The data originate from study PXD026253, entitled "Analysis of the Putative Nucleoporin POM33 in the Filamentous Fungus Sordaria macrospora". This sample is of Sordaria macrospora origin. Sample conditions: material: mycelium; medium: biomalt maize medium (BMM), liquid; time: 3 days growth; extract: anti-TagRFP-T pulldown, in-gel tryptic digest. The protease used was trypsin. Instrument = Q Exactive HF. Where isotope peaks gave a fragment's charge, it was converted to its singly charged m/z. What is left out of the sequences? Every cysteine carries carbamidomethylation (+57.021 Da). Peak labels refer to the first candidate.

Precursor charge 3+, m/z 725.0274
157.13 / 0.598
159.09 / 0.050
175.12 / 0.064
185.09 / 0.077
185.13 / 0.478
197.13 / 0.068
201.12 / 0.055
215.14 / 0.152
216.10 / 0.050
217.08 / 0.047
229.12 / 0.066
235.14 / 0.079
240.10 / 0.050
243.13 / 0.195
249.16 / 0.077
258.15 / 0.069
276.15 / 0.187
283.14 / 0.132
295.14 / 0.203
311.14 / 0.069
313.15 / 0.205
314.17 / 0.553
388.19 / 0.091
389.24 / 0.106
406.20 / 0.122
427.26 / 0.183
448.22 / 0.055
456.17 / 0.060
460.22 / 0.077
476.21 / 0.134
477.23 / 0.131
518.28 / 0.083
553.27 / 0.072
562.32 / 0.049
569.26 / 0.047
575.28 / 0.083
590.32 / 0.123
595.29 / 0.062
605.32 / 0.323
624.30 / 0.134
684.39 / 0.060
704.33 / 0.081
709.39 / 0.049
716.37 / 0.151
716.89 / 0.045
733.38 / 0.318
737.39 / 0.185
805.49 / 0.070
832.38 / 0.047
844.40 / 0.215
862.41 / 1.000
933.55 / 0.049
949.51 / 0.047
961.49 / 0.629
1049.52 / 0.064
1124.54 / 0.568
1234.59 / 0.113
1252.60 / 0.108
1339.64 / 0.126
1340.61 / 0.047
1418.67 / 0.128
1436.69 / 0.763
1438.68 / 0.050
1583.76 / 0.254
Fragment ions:
276.15 y2 +EK
389.24 y3 +L
518.28 y4 +E
605.32 y5 +S
733.38 y6 +Q
862.41 y7 +E
961.49 y8 +V
1124.54 y9 +Y
1252.60 y10 +Q
1339.64 y11 +S
1436.69 y12 +P
1583.76 y13 +F
185.13 b2 +AI
314.17 b3 +E
427.26 b4 +I
590.32 b5 +Y
737.39 b6 +F
258.15 y2-H2O
844.40 y7-H2O
1234.59 y10-H2O
1418.67 y12-H2O
157.13 a2
562.32 a5
185.09 int. PS
201.12 int. VE-CO
215.14 int. IE-CO
216.10 int. SQ
217.08 int. SE
229.12 int. VE
243.13 int. IE
283.14 int. YF-CO
295.14 int. PSQ-H2O
311.14 int. YF
313.15 int. PSQ
388.19 int. EIY-H2O
406.20 int. EIY
460.22 int. FPSQ
476.21 int. PSQY
553.27 int. EIYF
575.28 int. PSQYV
704.33 int. PSQYVE
Peptide: AIEIYFPSQYVEQSELEK (confidence 99%)
Elemental formula: C100H149N21O33
Calculated monoisotopic mass: 2172.0627 Da
Error: -1.1 ppm
Share of listed intensity explained: 85%
Protein match: Hydroxymethylglutaryl-CoA synthase (SMACR_06340, A0A8S8ZYV6)
Protein positions: 12-29
Protein's organism: Sordaria macrospora
Measured neutral mass: 2172.060 Da